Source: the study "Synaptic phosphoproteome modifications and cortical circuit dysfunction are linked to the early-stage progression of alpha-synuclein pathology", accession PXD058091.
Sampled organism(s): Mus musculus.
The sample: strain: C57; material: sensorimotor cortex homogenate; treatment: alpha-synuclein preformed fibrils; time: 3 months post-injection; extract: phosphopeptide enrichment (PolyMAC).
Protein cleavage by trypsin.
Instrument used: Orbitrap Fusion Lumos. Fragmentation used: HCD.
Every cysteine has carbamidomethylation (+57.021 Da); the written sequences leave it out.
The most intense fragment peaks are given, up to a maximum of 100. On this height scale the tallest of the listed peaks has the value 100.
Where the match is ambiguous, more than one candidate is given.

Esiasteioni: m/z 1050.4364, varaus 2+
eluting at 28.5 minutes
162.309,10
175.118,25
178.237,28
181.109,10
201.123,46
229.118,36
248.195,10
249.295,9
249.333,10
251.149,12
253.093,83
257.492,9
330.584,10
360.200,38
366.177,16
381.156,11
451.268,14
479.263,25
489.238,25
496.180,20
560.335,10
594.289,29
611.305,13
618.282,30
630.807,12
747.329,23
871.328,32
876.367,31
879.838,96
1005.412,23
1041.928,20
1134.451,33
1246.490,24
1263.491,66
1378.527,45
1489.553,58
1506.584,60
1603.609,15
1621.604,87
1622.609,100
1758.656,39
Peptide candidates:
1. DLIHDQDEEEEEEEGQR (prob. 99%)
Formula: C83H126N24O40
Precursor error: +0.9 ppm
Share of listed intensity explained: 87%
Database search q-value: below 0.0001
From protein: NSFL1 cofactor p47 (Nsfl1c, Q9CZ44)
Protein's organism: Mus musculus
Observed mass: 2098.858 Da
Order taken from the database: D1-L2, G15-Q16
Assignments: {"1622.609": "y13 isotope", "879.838": "y14++", "1621.604": "y13", "253.093": "internal HD", "1263.491": "y10", "1506.584": "y12", "1489.553": "y12-NH3", "201.123": "a2", "1378.527": "y11", "1758.656": "y14", "360.200": "y3", "229.118": "b2", "1134.451": "y9", "871.328": "y14-NH3++", "876.367": "y7", "618.282": "y5", "594.289": "b5", "489.238": "y4", "479.263": "b4", "175.118": "y1", "1005.412": "y8", "747.329": "y6", "496.180": "internal HDQD", "1041.928": "parent-NH3++", "366.177": "internal IHD", "1603.609": "y13-H2O", "451.268": "a4", "251.149": "internal IH"}